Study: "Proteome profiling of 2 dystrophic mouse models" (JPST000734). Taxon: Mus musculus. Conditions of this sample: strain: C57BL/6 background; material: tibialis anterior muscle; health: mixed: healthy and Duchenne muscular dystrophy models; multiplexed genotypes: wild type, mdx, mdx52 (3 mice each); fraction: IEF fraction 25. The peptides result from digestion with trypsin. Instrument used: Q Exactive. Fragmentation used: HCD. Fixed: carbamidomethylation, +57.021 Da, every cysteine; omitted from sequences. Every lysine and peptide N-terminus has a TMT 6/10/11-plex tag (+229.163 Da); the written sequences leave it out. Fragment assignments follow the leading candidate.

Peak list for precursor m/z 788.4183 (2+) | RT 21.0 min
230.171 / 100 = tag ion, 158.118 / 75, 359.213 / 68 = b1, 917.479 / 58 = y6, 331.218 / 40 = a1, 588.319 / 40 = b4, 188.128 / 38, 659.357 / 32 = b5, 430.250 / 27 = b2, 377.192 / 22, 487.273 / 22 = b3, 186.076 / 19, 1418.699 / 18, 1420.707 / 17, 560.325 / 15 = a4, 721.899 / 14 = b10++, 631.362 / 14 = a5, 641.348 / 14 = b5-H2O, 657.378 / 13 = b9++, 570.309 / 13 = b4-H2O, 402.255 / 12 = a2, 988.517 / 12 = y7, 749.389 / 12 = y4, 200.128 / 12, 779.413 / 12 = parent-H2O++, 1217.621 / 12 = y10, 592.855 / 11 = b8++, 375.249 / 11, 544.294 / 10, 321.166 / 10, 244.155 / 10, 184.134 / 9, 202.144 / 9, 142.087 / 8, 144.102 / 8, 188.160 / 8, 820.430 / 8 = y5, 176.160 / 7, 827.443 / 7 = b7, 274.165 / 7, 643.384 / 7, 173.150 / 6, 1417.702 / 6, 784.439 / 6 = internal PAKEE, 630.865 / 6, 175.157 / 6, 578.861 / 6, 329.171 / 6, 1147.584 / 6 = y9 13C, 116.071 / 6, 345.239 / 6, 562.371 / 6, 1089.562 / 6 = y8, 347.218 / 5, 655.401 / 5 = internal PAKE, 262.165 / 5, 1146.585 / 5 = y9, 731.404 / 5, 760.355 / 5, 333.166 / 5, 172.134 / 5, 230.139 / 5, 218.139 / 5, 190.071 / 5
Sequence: EAGTAPAKEED (99%)
Modifications: only the fixed ones | Formula: C61[13C]8H112N14[15N]2O25 | Cleavages seen: 10 of 10 | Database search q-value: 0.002 | From protein: MyBP-C slow (Mybpc1, G0YZM8) | Location: 27-37 | Taxon: Mus musculus | Measured neutral mass: 1574.822 Da | Peptide ends: one end was not made by the enzyme | Residues the ladder does not order: none